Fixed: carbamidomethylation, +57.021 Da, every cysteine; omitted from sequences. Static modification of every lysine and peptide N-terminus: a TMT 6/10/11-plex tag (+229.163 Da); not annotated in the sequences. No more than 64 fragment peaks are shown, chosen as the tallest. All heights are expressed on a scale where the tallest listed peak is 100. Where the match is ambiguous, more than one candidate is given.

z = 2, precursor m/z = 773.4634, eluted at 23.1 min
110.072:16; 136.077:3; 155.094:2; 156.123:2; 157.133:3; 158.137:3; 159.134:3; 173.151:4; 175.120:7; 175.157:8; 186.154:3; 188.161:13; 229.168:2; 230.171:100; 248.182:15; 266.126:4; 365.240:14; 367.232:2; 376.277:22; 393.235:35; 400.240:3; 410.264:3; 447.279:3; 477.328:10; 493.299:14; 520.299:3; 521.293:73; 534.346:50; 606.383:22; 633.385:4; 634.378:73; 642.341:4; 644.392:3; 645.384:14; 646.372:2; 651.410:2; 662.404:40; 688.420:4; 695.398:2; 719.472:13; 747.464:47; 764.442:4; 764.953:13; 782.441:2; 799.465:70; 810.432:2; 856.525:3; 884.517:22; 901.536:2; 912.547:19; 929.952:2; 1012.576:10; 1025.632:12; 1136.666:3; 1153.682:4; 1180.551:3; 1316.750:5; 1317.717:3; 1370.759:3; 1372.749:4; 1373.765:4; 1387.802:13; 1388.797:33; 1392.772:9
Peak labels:
376.277  y1
477.328  y2
534.346  y3
662.404  y4
799.465  y5
400.240  y5++
912.547  y6
1025.632  y7
1153.682  y8
393.235  b1
521.293  b2
634.378  b3
747.464  b4
884.517  b5
1012.576  b6
644.392  y4-H2O
645.384  y4-NH3
782.441  y5-NH3
1136.666  y8-NH3
365.240  a1
493.299  a2
606.383  a3
719.472  a4
856.525  a5
764.953  prec-NH3++
266.126  int. HQ
110.072  imm. H
136.077  imm. Y
230.171  whole tag
Top hit: YQLIHQGTK [0.99]
Mods: only the fixed ones; Monoisotopic mass: 1544.9081 Da; Intensity explained: 80%; Bond coverage: 8 of 8; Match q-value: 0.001; Peptide ends: one end was not made by the enzyme

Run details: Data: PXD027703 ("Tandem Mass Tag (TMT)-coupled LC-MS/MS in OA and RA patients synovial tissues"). Species sampled: Homo sapiens. Proteolysis: trypsin. The mass spectrometer used was Q Exactive, with HCD as the fragmentation method.